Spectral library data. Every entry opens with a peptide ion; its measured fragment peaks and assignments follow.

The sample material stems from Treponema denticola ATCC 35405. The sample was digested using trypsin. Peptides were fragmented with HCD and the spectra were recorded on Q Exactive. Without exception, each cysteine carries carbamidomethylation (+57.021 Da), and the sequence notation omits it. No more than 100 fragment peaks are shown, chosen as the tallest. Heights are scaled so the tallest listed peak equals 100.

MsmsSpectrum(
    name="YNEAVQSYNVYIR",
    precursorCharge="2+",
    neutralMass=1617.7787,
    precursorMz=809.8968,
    ms2=[(120.081, 6), (126.848, 2), (129.102, 10), (130.086, 6), (131.118, 5), (136.076, 100, "immonium Y"), (143.118, 3, "int AV-CO"), (147.044, 4), (147.113, 8), (158.093, 3, "y1-NH3"), (171.113, 3, "int AV"), (173.092, 3, "int EA-CO"), (175.119, 31, "y1"), (181.097, 2), (183.077, 2, "int EA-H2O"), (191.082, 3), (198.088, 2, "int QS-H2O"), (199.072, 3), (201.087, 9, "int EA"), (214.119, 2, "int NV"), (216.098, 7, "int QS"), (225.124, 3), (226.083, 8, "int NE-H2O"), (228.135, 4, "int VQ"), (233.092, 23), (235.145, 2, "int VY-CO"), (242.150, 8), (244.093, 26, "int NE"), (246.181, 6), (249.160, 3), (250.119, 9, "a2"), (251.100, 2), (254.150, 3), (255.109, 2), (261.087, 25, "b2-NH3"), (263.139, 2, "int VY"), (271.177, 4, "y2-NH3"), (273.120, 3), (277.121, 2), (277.151, 2), (278.114, 62, "b2"), (282.146, 2, "int EAV-H2O"), (288.203, 7, "y2"), (292.130, 3), (297.120, 10, "int NEA-H2O"), (298.103, 4), (299.172, 2, "int AVQ"), (300.157, 3, "int EAV"), (313.187, 2), (315.130, 28, "int NEA"), (317.218, 3), (325.115, 2), (332.161, 3), (344.124, 2), (362.134, 5), (365.146, 6, "int SYN"), (374.240, 5), (377.183, 6, "int YNV"), (379.162, 4, "a3"), (389.145, 3, "b3-H2O"), (390.130, 18, "b3-NH3"), (406.171, 2), (407.156, 29, "b3"), (414.199, 4, "int NEAV"), (415.159, 5), (433.172, 17), (434.241, 5, "y3-NH3"), (451.267, 18, "y3"), (461.165, 16, "b4-NH3"), (464.215, 5, "int SYNV"), (475.193, 3), (476.178, 5), (478.193, 13, "b4"), (493.204, 4, "int QSYN"), (512.764, 2, "y8-H2O++"), (529.199, 2), (532.240, 4), (537.307, 3), (546.221, 2), (547.220, 3), (549.270, 2), (550.337, 6, "y4"), (557.239, 2), (574.260, 3), (575.247, 9), (592.278, 3), (646.284, 2), (647.355, 4, "y5-NH3"), (664.380, 11, "y5"), (827.443, 16, "y6"), (914.474, 48, "y7"), (1024.523, 9, "y8-H2O"), (1025.508, 15, "y8-NH3"), (1042.533, 73, "y8"), (1141.601, 41, "y9"), (1195.618, 2, "y10-NH3"), (1212.639, 27, "y10"), (1323.665, 3, "y11-H2O"), (1341.681, 15, "y11"), (1466.697, 4)]
)
Confidence: confident, 99%

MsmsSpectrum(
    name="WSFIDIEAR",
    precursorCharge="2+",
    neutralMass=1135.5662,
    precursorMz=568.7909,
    ms2=[(120.072, 2), (120.081, 68, "immonium F"), (127.087, 10), (128.107, 2), (129.103, 18), (130.065, 50), (130.086, 7), (130.097, 2), (132.081, 24), (132.090, 2), (136.076, 12), (142.065, 4), (146.064, 6), (147.113, 8), (155.082, 5), (156.081, 11), (157.109, 2, "y1-H2O"), (157.134, 2), (158.093, 13, "y1-NH3"), (159.092, 100, "immonium W"), (159.106, 2), (160.077, 2), (169.134, 5), (170.060, 25), (174.091, 6), (175.119, 48, "y1"), (183.092, 3), (183.113, 2), (183.150, 7), (184.075, 2), (185.165, 1), (186.124, 2), (187.087, 6), (190.098, 5), (197.128, 8), (199.181, 5), (201.103, 7), (201.124, 10), (207.113, 7, "int SF-CO"), (210.025, 4), (211.087, 2), (211.144, 3), (217.098, 2, "int SF-H2O"), (219.150, 7), (227.176, 2), (228.114, 8), (228.135, 2), (229.099, 10), (229.133, 3), (232.112, 7), (233.164, 10, "int FI-CO"), (235.107, 11, "int SF"), (239.081, 7), (243.134, 6, "int IE"), (246.125, 6, "a2"), (246.156, 52, "y2"), (246.178, 2), (247.145, 4), (251.151, 2), (252.107, 2), (256.109, 13, "b2-H2O"), (257.092, 18), (259.092, 4), (261.160, 4, "int FI"), (271.178, 2), (274.118, 10, "b2"), (288.203, 6), (293.165, 2), (305.160, 13), (310.213, 2), (315.168, 2), (340.160, 7), (342.204, 2, "int IDI"), (357.183, 2), (358.161, 8, "int DIE"), (366.178, 4), (375.200, 11, "y3"), (376.170, 9), (403.176, 7, "b3-H2O"), (404.163, 4), (463.218, 8, "int SFID"), (471.253, 4, "y4-NH3"), (480.281, 2), (488.283, 49, "y4"), (492.221, 2), (510.234, 5), (531.292, 4), (551.300, 2), (586.208, 3), (603.310, 42, "y5"), (623.317, 4), (644.369, 2), (699.303, 5), (716.394, 27, "y6"), (812.381, 2), (851.453, 2), (863.462, 34, "y7"), (932.483, 2, "y8-H2O"), (950.494, 35, "y8"), (950.672, 2)]
)
Confidence: confident, 99%

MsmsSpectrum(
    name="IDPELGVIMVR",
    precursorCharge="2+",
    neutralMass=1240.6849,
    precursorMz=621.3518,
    ms2=[(120.081, 7), (129.102, 8), (130.086, 1), (136.076, 5), (141.102, 1), (142.097, 2), (143.118, 1, "int LG-CO"), (147.113, 2), (155.118, 2), (157.134, 3), (158.092, 4, "y1-NH3"), (159.092, 3), (171.113, 2, "int LG"), (173.129, 6), (175.119, 28, "y1"), (183.113, 11), (183.149, 1), (185.092, 5, "int DP-CO"), (185.165, 1), (187.108, 2), (187.145, 1), (195.076, 1), (197.128, 2), (199.108, 65, "int PE-CO"), (199.181, 1), (200.139, 4), (201.124, 18, "a2"), (203.121, 2, "int MV-CO"), (209.104, 1), (211.108, 1, "b2-H2O"), (213.087, 7, "int DP"), (215.139, 4, "int EL-CO"), (217.137, 2, "int IM-CO"), (225.123, 2, "int EL-H2O"), (225.160, 2), (227.103, 86, "int PE"), (228.134, 2), (229.118, 8, "b2"), (231.116, 4, "int MV"), (240.134, 1), (243.134, 2, "int EL"), (244.129, 2), (245.132, 4, "int IM"), (257.161, 9, "y2-NH3"), (270.181, 12, "int LGV"), (274.187, 6, "y2"), (284.124, 2), (294.181, 1), (300.156, 2, "int ELG"), (312.192, 1), (324.117, 3, "int DPE-H2O"), (326.170, 1, "b3"), (340.187, 14, "int PEL"), (342.130, 16, "int DPE"), (344.200, 2, "int VIM"), (353.220, 2), (355.271, 2), (381.214, 2), (383.265, 2, "int LGVI"), (387.206, 1), (388.202, 9, "y3-NH3"), (397.209, 6, "int PELG"), (399.225, 2, "int ELGV"), (401.223, 6, "int GVIM"), (405.228, 13, "y3"), (427.218, 1, "a4"), (455.214, 4, "b4"), (468.282, 7), (496.277, 7, "int PELGV"), (498.288, 3, "y9-H2O++"), (500.291, 2), (501.285, 3, "y4-NH3"), (507.296, 4, "y9++"), (512.236, 1), (514.306, 3), (518.313, 28, "y4"), (581.366, 1), (609.366, 2, "int PELGVI"), (611.305, 1), (617.382, 13, "y5"), (657.373, 2, "y6-NH3"), (674.402, 96, "y6"), (740.401, 1), (770.461, 2, "y7-NH3"), (787.486, 100, "y7"), (898.518, 8, "y8-H2O"), (916.529, 52, "y8"), (926.507, 1), (996.552, 1, "y9-NH3"), (1013.582, 38, "y9"), (1128.607, 2, "y10")]
)
Confidence: confident, 99%

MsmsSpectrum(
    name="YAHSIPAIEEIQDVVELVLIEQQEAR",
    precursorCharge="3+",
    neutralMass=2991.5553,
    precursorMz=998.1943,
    ms2=[(120.081, 17), (129.103, 16), (136.076, 24, "immonium Y"), (141.103, 9, "int PA-CO"), (147.113, 7), (158.093, 8, "y1-NH3"), (159.092, 7), (169.097, 32, "int PA"), (175.119, 46, "y1"), (185.165, 7, "int LV-CO"), (187.108, 9, "int DV-CO"), (197.129, 10), (199.181, 8), (201.123, 10, "int SI"), (207.089, 6, "int HS-H2O"), (213.160, 9, "int LV"), (215.103, 7, "int DV"), (215.139, 14, "int IE-CO"), (225.099, 7, "int HS"), (225.124, 6, "int IE-H2O"), (227.066, 8), (228.135, 6), (229.117, 23, "int VE"), (240.098, 10, "int EQ-H2O"), (241.083, 7, "int EE-H2O"), (242.150, 13, "int IQ"), (243.134, 19, "int IE"), (244.093, 37, "int QD"), (246.156, 40, "y2"), (249.161, 8), (258.109, 8, "int EQ"), (259.092, 18, "int EE"), (282.181, 17, "int IPA"), (314.171, 8, "int AIE"), (342.204, 15, "int VEL"), (343.161, 11, "int QDV"), (353.182, 7, "int EIQ-H2O"), (354.164, 6), (357.178, 24, "int IQD"), (371.193, 7, "int EIQ"), (372.172, 22, "b3"), (375.199, 15, "y3"), (411.223, 18, "int PAIE"), (441.190, 23, "b4-H2O"), (443.214, 7, "int AIEE"), (459.198, 19, "b4"), (468.216, 7), (486.229, 13, "y4-NH3"), (491.757, 10, "b9++"), (503.259, 21, "y4"), (540.267, 27, "int PAIEE"), (544.288, 13, "a5"), (547.270, 7, "b10-H2O++"), (554.274, 48, "b5-H2O"), (556.276, 26, "b10++"), (572.284, 53, "b5"), (612.818, 7, "b11++"), (613.314, 14), (614.288, 11, "y5-NH3"), (615.270, 8), (631.316, 50, "y5"), (653.346, 15), (718.353, 7), (725.349, 7, "b13-H2O++"), (734.358, 24, "b13++"), (734.862, 25, "b13++ isotope"), (740.375, 19, "b7"), (742.356, 7, "y6-H2O"), (760.359, 86, "y6"), (769.901, 6), (774.890, 6, "b14-H2O++"), (781.409, 9), (784.395, 10), (835.452, 6, "b8-H2O"), (853.455, 24, "b8"), (873.443, 91, "y7"), (889.449, 6), (896.437, 21), (898.448, 7), (969.502, 8, "y8-NH3"), (982.498, 21, "b9"), (986.528, 100, "y8"), (995.513, 13, "b18-NH3++"), (1085.598, 60, "y9"), (1094.559, 7), (1111.545, 41, "b10"), (1198.685, 28, "y10"), (1200.678, 7), (1206.624, 6, "b11-H2O"), (1223.624, 6), (1224.625, 24, "b11"), (1309.705, 6), (1310.700, 7, "y11-NH3"), (1327.724, 32, "y11"), (1352.690, 6, "b12"), (1426.796, 27, "y12"), (1467.715, 8, "b13"), (1468.714, 8, "b13 isotope"), (1640.890, 7, "y14"), (1641.875, 9)]
)
Confidence: confident, 99%

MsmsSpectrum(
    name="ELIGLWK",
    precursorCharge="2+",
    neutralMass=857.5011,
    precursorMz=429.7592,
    ms2=[(120.081, 21), (128.070, 1), (128.107, 11), (129.066, 7), (129.102, 41, "y1-H2O"), (130.065, 10), (130.086, 32, "y1-NH3"), (132.081, 7), (136.076, 8), (141.066, 6), (141.102, 6), (142.065, 2), (143.118, 8, "int IG-CO"), (144.081, 4), (146.096, 2), (147.113, 44, "y1"), (152.107, 2), (155.081, 3), (155.118, 2), (157.134, 3), (158.060, 3), (159.092, 100, "immonium W"), (159.113, 2), (160.076, 3), (162.092, 1), (169.134, 2), (170.060, 36), (170.118, 4), (171.113, 9, "int IG"), (173.092, 6), (173.129, 8), (175.119, 8), (181.097, 2), (183.113, 2), (183.149, 2), (185.092, 4), (185.129, 2), (187.087, 8), (187.144, 2), (195.112, 1), (197.129, 37), (199.108, 2), (199.181, 12, "int LI-CO"), (201.087, 4), (201.123, 8), (204.134, 1), (211.145, 3), (215.139, 54, "a2"), (225.123, 9, "b2-H2O"), (227.156, 1), (227.176, 2, "int LI"), (229.119, 3), (233.165, 3), (234.145, 4), (239.176, 2), (240.135, 2), (242.150, 2), (243.132, 9, "b2"), (244.093, 2), (245.077, 2), (254.150, 1), (255.150, 6), (258.145, 2), (260.197, 7), (261.159, 2), (270.161, 3), (271.146, 4), (272.176, 8), (283.145, 2), (284.197, 7, "int LIG"), (288.137, 1), (288.171, 15), (288.202, 1), (298.155, 11), (300.174, 5), (301.157, 2), (310.213, 5), (314.207, 3), (315.181, 6, "y2-H2O"), (316.165, 15, "y2-NH3"), (317.218, 2), (332.200, 2), (333.192, 59, "y2"), (338.209, 8, "b3-H2O"), (357.192, 5, "int GLW"), (384.231, 6), (385.246, 2), (395.231, 3, "b4-H2O"), (401.254, 4), (442.282, 4), (446.277, 8, "y3"), (468.263, 2), (470.276, 4, "int IGLW"), (486.289, 2), (503.298, 55, "y4"), (512.287, 10), (616.383, 14, "y5"), (631.421, 2)]
)
Confidence: confident, 99%